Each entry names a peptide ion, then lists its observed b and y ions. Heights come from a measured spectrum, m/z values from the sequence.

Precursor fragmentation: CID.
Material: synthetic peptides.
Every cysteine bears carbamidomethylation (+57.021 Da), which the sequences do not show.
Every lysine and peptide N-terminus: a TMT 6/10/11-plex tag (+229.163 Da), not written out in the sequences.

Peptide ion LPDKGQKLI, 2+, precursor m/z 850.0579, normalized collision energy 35
- 343.254 (22) [b1]
- 549.340 (1) [b6^2]
- 555.334 (41) [b3]
- 572.895 (78) [y6^2]
- 602.444 (6) [y3]
- 630.408 (1) [y7^2]
- 678.934 (100) [y8^2]
- 727.969 (47) [b7^2]
- 730.502 (3) [y4]
- 784.511 (59) [b8^2]
- 787.524 (9) [y5]
- 912.592 (5) [b4]
- 969.613 (3) [b5]
- 1097.672 (4) [b6]
- 1144.782 (50) [y6]
- 1259.809 (1) [y7]
- 1356.861 (59) [y8]

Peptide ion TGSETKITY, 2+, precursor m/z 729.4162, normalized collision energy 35
- 331.218 (10) [b1]
- 388.239 (4) [b2]
- 475.271 (7) [b3]
- 531.813 (89) [b6^2]
- 588.355 (100) [b7^2]
- 604.314 (26) [b4]
- 638.879 (83) [b8^2]
- 705.362 (9) [b5]
- 753.471 (10) [y4]
- 854.518 (33) [y5]
- 983.561 (9) [y6]
- 1062.620 (3) [b6]
- 1070.593 (9) [y7]
- 1127.615 (32) [y8]
- 1175.704 (1) [b7]

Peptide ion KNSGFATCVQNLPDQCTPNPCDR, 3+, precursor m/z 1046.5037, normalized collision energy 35
- 496.800 (1) [b5^2]
- 547.229 (9) [y4]
- 574.235 (2) [y9^2]
- 582.843 (3) [b7^2]
- 587.428 (4) [b1]
- 631.748 (1) [y10^2]
- 661.272 (3) [y5]
- 662.858 (12) [b8^2]
- 680.274 (8) [y11^2]
- 701.471 (3) [b2]
- 712.392 (6) [b9^2]
- 736.816 (8) [y12^2]
- 758.325 (23) [y6]
- 776.421 (23) [b10^2]
- 788.503 (2) [b3]
- 793.838 (2) [y13^2]
- 833.443 (42) [b11^2]
- 845.525 (4) [b4]
- 857.867 (1) [y14^2]
- 859.373 (9) [y7]
- 889.985 (100) [b12^2]
- 907.401 (2) [y15^2]
- 987.417 (8) [y16^2]
- 992.593 (16) [b5]
- 996.025 (31) [b14^2]
- 1019.403 (15) [y8]
- 1037.941 (2) [y17^2]
- 1060.054 (2) [b15^2]
- 1063.630 (4) [b6]
- 1140.069 (7) [b16^2]
- 1147.462 (12) [y9]
- 1164.678 (4) [b7]
- 1190.593 (14) [b17^2]
- 1262.489 (2) [y10]
- 1276.042 (1) [y22^2]
- 1296.141 (6) [b19^2]
- 1324.708 (2) [b8]
- 1359.542 (61) [y11]
- 1423.777 (4) [b9]
- 1424.683 (3) [b21^2]
- 1472.626 (7) [y12]
- 1482.196 (11) [b22^2]
- 1551.835 (3) [b10]
- 1586.669 (4) [y13]
- 1665.878 (3) [b11]
- 1778.962 (8) [b12]

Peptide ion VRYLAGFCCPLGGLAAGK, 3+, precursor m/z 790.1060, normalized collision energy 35
- 324.705 (2) [b3^2]
- 329.239 (2) [b1]
- 373.242 (1) [y6^2]
- 376.276 (11) [y1]
- 381.247 (2) [b4^2]
- 416.766 (2) [b5^2]
- 433.297 (38) [y2]
- 445.276 (2) [b6^2]
- 458.295 (1) [y8^2]
- 485.340 (2) [b2]
- 504.334 (50) [y3]
- 506.821 (7) [y9^2]
- 518.811 (5) [b7^2]
- 575.371 (69) [y4]
- 586.837 (4) [y10^2]
- 598.826 (9) [b8^2]
- 648.403 (2) [b3]
- 666.852 (2) [y11^2]
- 678.841 (67) [b9^2]
- 688.456 (18) [y5]
- 727.368 (16) [b10^2]
- 740.386 (4) [y12^2]
- 745.477 (34) [y6]
- 761.487 (9) [b4]
- 768.897 (12) [y13^2]
- 802.498 (45) [y7]
- 804.415 (5) [y14^2]
- 812.420 (47) [b12^2]
- 832.524 (10) [b5]
- 840.931 (94) [b13^2]
- 860.957 (1) [y15^2]
- 889.546 (5) [b6]
- 897.473 (100) [b14^2]
- 915.582 (9) [y8]
- 932.992 (90) [b15^2]
- 942.489 (1) [y16^2]
- 968.510 (50) [b16^2]
- 997.021 (5) [b17^2]
- 1012.635 (32) [y9]
- 1020.540 (6) [y17^2]
- 1036.614 (10) [b7]
- 1172.666 (4) [y10]
- 1196.645 (4) [b8]
- 1356.675 (8) [b9]
- 1566.812 (2) [b11]
- 1623.834 (1) [b12]
- 1680.855 (1) [b13]

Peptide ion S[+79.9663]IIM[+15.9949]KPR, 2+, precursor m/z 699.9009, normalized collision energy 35
- 272.172 (31) [y2]
- 388.736 (2) [y4^2]
- 397.169 (23) [b1]
- 445.278 (12) [y5^2]
- 501.820 (25) [y6^2]
- 510.253 (5) [b2]
- 564.319 (25) [b5^2]
- 612.845 (16) [b6^2]
- 623.337 (35) [b3]
- 629.430 (100) [y3]
- 770.372 (16) [b4]
- 776.465 (20) [y4]
- 889.549 (32) [y5]
- 1002.633 (37) [y6]
- 1127.630 (37) [b5]
- 1224.683 (6) [b6]

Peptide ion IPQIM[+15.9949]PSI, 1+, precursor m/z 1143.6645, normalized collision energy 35
- 343.254 (4) [b1]
- 440.307 (1) [b2]
- 463.222 (3) [y4]
- 568.366 (9) [b3]
- 576.306 (3) [y5]
- 681.450 (28) [b4]
- 801.417 (100) [y7]
- 828.485 (42) [b5]
- 1012.570 (10) [b7]

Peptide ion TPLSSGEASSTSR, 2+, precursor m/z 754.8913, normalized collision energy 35
- 304.654 (1) [y6^2]
- 331.218 (29) [b1]
- 428.271 (1) [b2]
- 450.231 (2) [y4]
- 537.263 (3) [y5]
- 541.355 (7) [b3]
- 589.786 (5) [y12^2]
- 608.300 (24) [y6]
- 628.387 (6) [b4]
- 715.419 (5) [b5]
- 737.342 (9) [y7]
- 772.440 (2) [b6]
- 794.364 (6) [y8]
- 881.396 (10) [y9]
- 901.483 (18) [b7]
- 968.428 (18) [y10]
- 972.520 (8) [b8]
- 1059.552 (4) [b9]
- 1081.512 (4) [y11]
- 1146.584 (2) [b10]
- 1178.565 (100) [y12]
- 1247.632 (2) [b11]
- 1334.664 (4) [b12]